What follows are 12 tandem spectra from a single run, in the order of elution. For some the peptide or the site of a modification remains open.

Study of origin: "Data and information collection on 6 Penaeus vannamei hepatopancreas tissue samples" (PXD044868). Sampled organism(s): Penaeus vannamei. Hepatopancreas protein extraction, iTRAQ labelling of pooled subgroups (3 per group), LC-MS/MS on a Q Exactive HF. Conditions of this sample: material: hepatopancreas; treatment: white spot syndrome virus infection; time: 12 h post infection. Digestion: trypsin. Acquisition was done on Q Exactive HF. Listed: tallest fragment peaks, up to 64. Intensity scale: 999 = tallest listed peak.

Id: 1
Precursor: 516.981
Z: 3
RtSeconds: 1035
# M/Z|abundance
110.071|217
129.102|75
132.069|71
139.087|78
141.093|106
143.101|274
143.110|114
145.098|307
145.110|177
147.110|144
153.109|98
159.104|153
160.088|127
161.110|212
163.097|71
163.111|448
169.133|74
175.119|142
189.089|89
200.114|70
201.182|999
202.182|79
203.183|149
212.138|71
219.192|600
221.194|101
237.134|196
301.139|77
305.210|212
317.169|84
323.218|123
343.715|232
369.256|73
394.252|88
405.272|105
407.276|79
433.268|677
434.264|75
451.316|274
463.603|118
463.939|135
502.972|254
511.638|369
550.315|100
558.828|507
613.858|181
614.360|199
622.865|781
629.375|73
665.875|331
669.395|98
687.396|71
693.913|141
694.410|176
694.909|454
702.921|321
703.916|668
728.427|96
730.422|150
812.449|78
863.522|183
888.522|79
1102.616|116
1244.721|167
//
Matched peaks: none
Best candidate: no peptide assigned

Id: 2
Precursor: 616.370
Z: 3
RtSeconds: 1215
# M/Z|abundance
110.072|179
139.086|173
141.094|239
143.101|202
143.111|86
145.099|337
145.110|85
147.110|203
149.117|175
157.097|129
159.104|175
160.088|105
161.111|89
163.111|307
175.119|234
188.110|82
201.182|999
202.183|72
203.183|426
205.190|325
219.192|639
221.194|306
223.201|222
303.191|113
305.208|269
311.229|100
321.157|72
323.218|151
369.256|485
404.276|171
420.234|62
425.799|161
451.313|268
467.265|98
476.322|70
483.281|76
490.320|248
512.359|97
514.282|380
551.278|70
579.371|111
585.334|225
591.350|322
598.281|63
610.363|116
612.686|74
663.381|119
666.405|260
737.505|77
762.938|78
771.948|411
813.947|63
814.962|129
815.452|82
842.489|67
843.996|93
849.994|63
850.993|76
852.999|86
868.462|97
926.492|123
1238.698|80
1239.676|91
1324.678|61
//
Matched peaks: 369.256 b1²⁺, 591.350 b5²⁺, 305.208 intact tag, 451.313 y1, 666.405 y3, 610.363 prec-H2O³⁺, 579.371 y2, 737.505 b1
Best candidate: [+304.2054]-K[+304.2054]GVC[+57.0215]QSQK[+304.2054] (0.40)

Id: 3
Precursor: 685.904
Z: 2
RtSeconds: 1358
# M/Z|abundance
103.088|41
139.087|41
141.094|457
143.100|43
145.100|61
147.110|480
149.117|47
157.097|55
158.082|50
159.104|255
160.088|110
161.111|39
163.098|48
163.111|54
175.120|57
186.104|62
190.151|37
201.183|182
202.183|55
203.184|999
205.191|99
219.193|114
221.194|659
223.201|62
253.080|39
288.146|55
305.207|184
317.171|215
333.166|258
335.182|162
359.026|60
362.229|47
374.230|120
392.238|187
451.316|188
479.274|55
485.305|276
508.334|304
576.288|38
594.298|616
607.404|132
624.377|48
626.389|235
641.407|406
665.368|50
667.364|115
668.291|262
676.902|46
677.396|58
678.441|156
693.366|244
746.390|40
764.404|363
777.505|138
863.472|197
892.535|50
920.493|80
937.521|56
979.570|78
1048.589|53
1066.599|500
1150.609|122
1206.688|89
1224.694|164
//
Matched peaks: 594.298 b3, 764.404 b5, 451.316 y1, 392.238 b1, 777.505 y5, 607.404 y3, 920.493 b7, 979.570 y7, 677.396 prec-NH3²⁺, 479.274 b2, 892.535 y6, 676.902 prec-H2O²⁺, 746.390 b5-H2O, 576.288 b3-H2O
Best candidate: [+304.2054]-SSDAVGVK[+304.2054] (0.30) / [+304.2054]-SSDAVVGK[+304.2054] (0.15) / [+304.2054]-SSDVAGVK[+304.2054] (0.15)
Two adjacent residues could be the other way round.

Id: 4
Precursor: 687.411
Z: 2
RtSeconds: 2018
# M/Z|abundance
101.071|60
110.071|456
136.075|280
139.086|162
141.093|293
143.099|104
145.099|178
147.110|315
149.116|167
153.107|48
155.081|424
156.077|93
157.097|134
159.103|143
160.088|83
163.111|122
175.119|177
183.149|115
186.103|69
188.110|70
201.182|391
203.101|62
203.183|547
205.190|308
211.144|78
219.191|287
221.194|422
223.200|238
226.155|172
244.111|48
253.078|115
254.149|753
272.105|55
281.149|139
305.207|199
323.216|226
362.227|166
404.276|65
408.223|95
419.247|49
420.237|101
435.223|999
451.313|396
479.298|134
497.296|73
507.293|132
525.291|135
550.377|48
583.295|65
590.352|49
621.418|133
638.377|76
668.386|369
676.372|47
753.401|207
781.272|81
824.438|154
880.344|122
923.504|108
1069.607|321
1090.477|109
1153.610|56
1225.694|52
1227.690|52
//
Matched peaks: 451.313 y1, 136.075 imm. Y, 753.401 b4, 305.207 intact tag, 362.227 b1, 824.438 b5, 525.291 b2, 621.418 y3, 923.504 b6, 638.377 b3, 497.296 a2, 550.377 y2
Best candidate: [+304.2054]-GYLDAVK[+304.2054] (0.80)

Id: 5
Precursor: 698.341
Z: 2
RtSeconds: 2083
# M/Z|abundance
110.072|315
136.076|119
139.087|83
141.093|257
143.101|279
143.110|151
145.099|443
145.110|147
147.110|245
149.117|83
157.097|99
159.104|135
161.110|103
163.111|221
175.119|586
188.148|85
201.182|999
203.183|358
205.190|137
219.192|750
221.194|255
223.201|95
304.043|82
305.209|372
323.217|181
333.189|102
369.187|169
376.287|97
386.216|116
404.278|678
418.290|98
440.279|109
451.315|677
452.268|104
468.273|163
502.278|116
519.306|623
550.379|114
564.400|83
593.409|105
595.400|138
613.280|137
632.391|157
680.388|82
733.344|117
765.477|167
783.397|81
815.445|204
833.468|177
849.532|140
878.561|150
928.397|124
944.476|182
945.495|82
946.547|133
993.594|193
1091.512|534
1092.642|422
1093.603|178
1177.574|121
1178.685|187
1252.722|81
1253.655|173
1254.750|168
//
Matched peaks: none
Best candidate: none found
Some peaks fit a peptide that may have been co-isolated: [+304.2054]-VDISNIK[+304.2054] [z=2] - 451.315 y1, 519.306 b2, 564.400 y2, 632.391 b3, 765.477 y4, 833.468 b5, 878.561 y5, 946.547 b6, 993.594 y6

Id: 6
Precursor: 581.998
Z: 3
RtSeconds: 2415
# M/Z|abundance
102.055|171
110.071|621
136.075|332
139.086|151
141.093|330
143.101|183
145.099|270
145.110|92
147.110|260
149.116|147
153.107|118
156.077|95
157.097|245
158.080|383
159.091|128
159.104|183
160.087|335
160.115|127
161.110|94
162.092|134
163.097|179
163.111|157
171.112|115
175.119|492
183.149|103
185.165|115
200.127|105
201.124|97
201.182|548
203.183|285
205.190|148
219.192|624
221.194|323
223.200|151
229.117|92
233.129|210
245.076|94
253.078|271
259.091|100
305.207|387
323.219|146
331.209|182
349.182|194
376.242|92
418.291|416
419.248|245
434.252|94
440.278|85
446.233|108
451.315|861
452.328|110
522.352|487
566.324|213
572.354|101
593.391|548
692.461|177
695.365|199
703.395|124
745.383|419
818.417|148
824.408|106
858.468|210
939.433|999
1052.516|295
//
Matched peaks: 939.433 b5, 451.315 y1, 593.391 y3, 522.352 y2, 1052.516 b6, 566.324 b2, 695.365 b3, 692.461 y4, 102.055 imm. E, 824.408 b4
Best candidate: [+304.2054]-NFEEDIVAAK[+304.2054] (0.99)

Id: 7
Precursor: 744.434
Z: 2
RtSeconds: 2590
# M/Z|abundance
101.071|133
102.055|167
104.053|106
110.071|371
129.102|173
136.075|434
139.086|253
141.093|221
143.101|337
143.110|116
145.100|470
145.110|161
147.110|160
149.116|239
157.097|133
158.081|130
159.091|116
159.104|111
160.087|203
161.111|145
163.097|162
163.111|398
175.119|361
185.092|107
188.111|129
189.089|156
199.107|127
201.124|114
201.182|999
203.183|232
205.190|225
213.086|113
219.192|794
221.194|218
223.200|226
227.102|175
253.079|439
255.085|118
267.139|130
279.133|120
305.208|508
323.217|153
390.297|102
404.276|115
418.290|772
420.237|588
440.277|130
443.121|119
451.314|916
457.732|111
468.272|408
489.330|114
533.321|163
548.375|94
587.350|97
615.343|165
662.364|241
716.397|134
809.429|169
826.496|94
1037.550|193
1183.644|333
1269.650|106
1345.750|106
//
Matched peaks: 451.314 y1, 420.237 b1, 662.364 b3, 1037.550 b6, 809.429 b4, 102.055 imm. E, 533.321 b2, 826.496 y4
Best candidate: [+304.2054]-DLEFLDK[+304.2054] (0.65)

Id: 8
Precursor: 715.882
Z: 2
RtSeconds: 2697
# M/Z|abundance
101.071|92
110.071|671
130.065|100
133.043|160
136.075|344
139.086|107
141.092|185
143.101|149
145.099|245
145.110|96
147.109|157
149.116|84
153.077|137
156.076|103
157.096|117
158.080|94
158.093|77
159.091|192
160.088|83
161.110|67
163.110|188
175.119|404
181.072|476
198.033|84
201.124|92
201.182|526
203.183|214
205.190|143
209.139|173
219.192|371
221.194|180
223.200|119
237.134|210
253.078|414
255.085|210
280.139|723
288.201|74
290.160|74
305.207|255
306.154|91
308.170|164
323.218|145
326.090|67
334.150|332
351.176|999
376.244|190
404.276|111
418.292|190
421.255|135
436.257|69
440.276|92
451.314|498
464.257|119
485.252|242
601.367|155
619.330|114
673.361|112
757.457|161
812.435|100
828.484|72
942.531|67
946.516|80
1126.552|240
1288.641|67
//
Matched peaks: 175.119 y1, 136.075 imm. Y, 485.252 y3, 376.244 b1, 619.330 b3, 812.435 y6, 101.071 imm. Q, 946.516 b6, 158.093 y1-NH3
Best candidate: [+304.2054]-AQDIVDFYR (0.25)

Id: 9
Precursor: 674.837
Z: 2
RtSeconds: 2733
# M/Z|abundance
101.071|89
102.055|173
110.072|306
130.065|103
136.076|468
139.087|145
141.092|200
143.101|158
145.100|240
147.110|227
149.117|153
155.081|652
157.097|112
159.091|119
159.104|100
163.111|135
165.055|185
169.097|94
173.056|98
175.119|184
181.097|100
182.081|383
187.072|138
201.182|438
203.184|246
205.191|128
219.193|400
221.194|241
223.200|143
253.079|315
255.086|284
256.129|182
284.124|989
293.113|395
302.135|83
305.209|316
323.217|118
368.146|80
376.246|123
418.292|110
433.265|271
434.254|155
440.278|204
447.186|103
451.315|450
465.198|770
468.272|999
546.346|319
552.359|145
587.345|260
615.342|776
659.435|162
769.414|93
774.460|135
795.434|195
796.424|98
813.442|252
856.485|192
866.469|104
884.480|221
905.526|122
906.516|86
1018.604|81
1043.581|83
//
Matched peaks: none
Best candidate: no reliable match

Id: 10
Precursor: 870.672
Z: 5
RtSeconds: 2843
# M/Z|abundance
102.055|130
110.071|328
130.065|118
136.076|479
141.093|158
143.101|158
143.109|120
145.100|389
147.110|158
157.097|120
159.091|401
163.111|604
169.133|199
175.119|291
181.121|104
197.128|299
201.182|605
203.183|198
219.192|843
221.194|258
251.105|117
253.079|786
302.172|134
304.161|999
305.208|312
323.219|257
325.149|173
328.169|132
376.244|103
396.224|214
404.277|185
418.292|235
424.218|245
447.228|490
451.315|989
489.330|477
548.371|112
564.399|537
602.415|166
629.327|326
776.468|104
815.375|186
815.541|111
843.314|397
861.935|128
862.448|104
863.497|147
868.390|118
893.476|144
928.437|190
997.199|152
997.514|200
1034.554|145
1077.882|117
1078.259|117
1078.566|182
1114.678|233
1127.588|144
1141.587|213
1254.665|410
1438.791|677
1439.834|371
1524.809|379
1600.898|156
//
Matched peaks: none
Best candidate: no confident match

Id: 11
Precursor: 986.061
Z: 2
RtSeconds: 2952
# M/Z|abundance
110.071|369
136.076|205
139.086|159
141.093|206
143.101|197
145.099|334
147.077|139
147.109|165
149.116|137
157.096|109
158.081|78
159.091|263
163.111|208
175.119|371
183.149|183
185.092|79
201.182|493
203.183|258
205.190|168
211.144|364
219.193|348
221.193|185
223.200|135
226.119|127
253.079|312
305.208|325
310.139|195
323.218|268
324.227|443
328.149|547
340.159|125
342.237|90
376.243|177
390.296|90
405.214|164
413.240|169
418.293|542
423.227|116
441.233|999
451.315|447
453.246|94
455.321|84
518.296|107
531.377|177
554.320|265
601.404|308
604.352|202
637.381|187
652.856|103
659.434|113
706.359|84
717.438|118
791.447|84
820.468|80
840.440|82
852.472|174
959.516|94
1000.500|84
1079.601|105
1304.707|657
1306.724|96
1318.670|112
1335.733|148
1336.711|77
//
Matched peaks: 441.233 b4, 1304.707 y9, 328.149 b3, 451.315 y1, 324.227 internal PLL, 554.320 b5, 310.139 b3-H2O, 637.381 y3, 852.472 y5, 413.240 a4, 340.159 internal PQN, 423.227 b4-H2O, 1079.601 y7, 652.856 y9²⁺, 453.246 internal IPQN
Best candidate: [+42.0106]-STPLLIPQNLSQGEK[+304.2054] (0.80)

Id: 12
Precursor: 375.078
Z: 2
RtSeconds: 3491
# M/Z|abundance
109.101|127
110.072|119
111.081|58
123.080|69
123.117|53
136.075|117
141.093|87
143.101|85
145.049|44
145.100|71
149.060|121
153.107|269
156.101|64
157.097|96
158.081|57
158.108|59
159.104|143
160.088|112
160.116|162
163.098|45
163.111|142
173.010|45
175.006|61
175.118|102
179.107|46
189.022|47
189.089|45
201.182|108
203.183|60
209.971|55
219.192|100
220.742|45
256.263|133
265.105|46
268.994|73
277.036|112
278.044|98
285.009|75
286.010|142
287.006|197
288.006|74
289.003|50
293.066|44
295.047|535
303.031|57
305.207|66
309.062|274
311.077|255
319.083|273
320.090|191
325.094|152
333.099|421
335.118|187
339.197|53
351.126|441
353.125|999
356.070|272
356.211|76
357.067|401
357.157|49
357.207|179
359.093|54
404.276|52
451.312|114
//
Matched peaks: none
Best candidate: unassigned